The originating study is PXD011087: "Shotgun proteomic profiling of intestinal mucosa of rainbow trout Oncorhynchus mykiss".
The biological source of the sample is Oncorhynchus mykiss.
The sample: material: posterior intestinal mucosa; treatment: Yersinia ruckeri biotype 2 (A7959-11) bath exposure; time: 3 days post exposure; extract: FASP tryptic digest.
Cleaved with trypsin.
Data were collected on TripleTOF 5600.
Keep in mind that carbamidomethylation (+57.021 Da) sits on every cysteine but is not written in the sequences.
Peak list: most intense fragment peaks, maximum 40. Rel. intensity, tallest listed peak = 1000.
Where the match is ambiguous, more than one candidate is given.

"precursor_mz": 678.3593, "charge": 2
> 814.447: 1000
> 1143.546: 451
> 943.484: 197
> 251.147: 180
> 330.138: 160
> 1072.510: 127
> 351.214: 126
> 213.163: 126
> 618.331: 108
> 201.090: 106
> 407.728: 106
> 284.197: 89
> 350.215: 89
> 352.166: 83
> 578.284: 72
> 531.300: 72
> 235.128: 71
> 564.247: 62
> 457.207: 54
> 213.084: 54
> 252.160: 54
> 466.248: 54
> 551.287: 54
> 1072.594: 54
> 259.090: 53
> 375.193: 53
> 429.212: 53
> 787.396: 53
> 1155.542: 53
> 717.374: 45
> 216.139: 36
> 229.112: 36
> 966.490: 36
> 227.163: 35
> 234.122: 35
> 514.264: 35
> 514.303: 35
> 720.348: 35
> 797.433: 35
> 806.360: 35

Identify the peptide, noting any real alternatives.
  LVAEEPVSGVEAR: near certain

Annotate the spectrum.
m/z 814.45: y8
m/z 1143.55: y11
m/z 943.48: y9
m/z 1072.51: y10
m/z 213.16: b2
m/z 618.33: y6
m/z 407.73: y8++
m/z 284.20: b3
m/z 375.19: y3
m/z 514.26: y5-NH3

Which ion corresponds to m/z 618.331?
What appears at m/z 618.331 is y6, namely the last 6 residues (SGVEAR), charge 1+.

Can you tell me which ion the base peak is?
m/z 814.447, ion y8, the last 8 residues (PVSGVEAR), charge 1+.